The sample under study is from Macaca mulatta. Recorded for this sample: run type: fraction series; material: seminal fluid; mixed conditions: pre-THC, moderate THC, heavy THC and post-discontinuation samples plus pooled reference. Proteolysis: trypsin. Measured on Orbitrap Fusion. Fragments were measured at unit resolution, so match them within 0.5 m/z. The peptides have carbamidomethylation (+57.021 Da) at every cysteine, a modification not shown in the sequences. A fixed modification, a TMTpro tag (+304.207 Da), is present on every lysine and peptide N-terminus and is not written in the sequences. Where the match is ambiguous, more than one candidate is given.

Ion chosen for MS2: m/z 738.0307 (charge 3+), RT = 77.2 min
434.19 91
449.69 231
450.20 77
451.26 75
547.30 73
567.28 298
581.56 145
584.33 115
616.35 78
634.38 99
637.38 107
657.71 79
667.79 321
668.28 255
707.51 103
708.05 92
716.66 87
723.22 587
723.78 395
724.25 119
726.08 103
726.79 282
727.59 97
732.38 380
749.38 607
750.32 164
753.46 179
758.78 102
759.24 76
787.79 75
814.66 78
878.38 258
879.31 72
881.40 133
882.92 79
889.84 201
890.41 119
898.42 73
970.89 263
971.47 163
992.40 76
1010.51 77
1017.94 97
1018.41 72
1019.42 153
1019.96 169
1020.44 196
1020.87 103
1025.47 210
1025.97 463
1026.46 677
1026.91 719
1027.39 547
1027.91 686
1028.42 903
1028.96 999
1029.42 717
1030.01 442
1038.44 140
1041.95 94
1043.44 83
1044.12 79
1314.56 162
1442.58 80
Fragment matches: 584.33: y5, 898.42: y7, 449.69: y7²⁺, 667.79: y10²⁺, 889.84: y14²⁺, 434.19: b1, 547.30: b2, 634.38: b3, 749.38: b4, 878.38: b5, 1038.44: b6, 1314.56: b8, 657.71: b8²⁺, 1442.58: b9, 970.89: b13²⁺, 1019.96: b14²⁺, 567.28: y5-NH3, 753.46: y6-NH3, 616.35: b3-H2O, 1020.44: b6-H2O, 750.32: b4 iso1, 879.31: b5 iso1
Top candidate: ELSDECFEQWGVRPR
Est. probability: 0.99
Close rivals: none close
Molecular formula: C90[13C]7H147N25[15N]2O30S
Calculated mass: 2211.0703 Da
Intensity explained: 27%
Bonds covered: 11 of 14
Source protein: Lysosomal Pro-X carboxypeptidase (PRCP, A0A1D5QEN9)
Protein's organism: Macaca mulatta
Precursor neutral mass: 2211.070 Da
Order not shown by the fragments: F7-E8, G11-R13